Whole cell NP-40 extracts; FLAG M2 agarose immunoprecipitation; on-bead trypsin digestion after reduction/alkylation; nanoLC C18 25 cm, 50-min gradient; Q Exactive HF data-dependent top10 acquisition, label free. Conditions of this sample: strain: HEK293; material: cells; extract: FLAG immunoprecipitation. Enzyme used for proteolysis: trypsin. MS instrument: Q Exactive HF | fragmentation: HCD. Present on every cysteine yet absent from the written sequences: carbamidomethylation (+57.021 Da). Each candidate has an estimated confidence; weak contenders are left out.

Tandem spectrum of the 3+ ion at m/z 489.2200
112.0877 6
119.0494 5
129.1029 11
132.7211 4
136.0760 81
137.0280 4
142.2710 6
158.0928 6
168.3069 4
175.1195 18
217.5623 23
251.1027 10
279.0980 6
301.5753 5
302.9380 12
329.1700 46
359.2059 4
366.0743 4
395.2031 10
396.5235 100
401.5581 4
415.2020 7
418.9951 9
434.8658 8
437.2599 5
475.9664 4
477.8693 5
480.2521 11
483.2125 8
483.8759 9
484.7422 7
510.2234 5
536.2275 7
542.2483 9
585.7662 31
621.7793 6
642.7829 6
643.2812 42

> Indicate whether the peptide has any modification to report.
No, there is none to report.

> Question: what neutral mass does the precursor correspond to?
By the relation M = (m/z − 1.00728) × 3, M is 1464.638 Da.

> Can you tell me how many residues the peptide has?
11 residues long.

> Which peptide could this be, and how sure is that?
YDSDRYRDGYR, 99%

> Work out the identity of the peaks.
* 396.5235 = y9^3
* 136.0760 = imm(Y)
* 643.2812 = y10-NH3^2
* 585.7662 = y9-NH3^2
* 175.1195 = y1
* 395.2031 = y3
* 251.1027 = a2
* 542.2483 = y8-NH3^2
* 483.2125 = parent-H2O^3
* 434.8658 = y10^3
* 536.2275 = b8^2
* 484.7422 = y7-NH3^2
* 415.2020 = y6^2
* 279.0980 = b2
* 642.7829 = y10-H2O^2
* 158.0928 = y1-NH3
* 112.0877 = imm(R-NH3)